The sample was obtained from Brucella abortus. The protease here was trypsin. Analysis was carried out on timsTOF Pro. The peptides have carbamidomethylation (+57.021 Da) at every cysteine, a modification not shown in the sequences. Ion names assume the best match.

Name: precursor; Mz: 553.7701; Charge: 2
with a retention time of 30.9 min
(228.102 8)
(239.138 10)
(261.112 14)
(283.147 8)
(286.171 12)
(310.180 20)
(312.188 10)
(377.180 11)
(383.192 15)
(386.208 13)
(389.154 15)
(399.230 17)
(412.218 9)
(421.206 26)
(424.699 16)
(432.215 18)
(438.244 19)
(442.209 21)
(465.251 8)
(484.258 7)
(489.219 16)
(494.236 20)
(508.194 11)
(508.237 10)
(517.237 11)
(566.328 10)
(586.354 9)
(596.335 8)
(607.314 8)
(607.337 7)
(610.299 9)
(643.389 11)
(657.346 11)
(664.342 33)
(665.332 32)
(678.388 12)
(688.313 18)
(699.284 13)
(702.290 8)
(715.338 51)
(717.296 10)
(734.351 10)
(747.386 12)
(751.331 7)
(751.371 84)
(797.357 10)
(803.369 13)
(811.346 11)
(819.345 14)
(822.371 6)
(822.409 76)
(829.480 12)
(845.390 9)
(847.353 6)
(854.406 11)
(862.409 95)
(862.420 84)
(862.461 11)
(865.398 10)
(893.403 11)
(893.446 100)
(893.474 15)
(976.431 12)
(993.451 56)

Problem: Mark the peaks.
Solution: y2+ at 310.180, y5+ at 715.338, y6+ at 862.409, y7+ at 993.451, b6+ at 797.357, y3-NH3+ at 421.206, y6-NH3+ at 845.390, y7-NH3+ at 976.431

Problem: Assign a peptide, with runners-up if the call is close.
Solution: LMFYNQYK, 0.95
Looks chimeric with: TLAASGIGDFR/2 at m/z 554.29, with y4+ at 494.236, y6+ at 664.342, y7+ at 751.371, y8+ at 822.409, y9+ at 893.446